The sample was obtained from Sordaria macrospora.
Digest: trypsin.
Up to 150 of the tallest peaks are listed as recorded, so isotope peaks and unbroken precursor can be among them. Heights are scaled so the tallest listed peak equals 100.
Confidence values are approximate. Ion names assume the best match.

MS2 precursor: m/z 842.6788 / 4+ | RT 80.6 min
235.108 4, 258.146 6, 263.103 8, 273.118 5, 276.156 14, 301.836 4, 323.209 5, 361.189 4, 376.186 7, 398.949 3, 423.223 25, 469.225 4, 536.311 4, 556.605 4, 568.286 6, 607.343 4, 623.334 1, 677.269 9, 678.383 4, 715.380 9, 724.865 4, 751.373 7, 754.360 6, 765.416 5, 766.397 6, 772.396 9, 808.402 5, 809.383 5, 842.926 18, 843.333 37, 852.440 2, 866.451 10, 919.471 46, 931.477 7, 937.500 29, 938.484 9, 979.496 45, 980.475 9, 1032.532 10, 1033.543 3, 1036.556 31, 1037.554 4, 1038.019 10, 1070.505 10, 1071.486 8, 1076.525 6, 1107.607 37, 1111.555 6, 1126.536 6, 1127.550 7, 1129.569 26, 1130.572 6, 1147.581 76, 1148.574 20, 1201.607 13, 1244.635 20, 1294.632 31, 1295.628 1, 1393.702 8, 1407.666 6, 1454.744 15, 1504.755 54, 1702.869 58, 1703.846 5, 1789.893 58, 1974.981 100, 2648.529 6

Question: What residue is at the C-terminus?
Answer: Lysine, written K.

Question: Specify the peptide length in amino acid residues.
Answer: A total of 32 residues.

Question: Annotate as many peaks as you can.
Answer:
y2	276.156
y3	423.223
y4	536.311
y5	607.343
y6	678.383
y7	765.416
y8	866.451
y9	937.500
y10	1036.556
y11	1107.607
y12	1244.635
y14	1504.755
y16	1702.869
y16(3+)	568.286
y17	1789.893
y19	1974.981
b7	715.380
b8	772.396
b9	919.471
b10	1032.532
b11	1147.581
b12	1294.632
b13	1393.702
b21(3+)	754.360
y2-18	258.146
y19-17(2+)	979.496
b11-18	1129.569
b28-18(2+)	1407.666
AY internal	235.108
DF internal	263.103
NAS internal	273.118
PPK internal	323.209
FVN internal	361.189
FLD internal	376.186
b10 iso1	1033.543
y10 iso1	1037.554
b11-18 iso1	1130.572
b12 iso1	1295.628

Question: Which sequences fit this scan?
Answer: APPKSAYGFLDFVNASPTPYHAVATSAALFEK - 0.99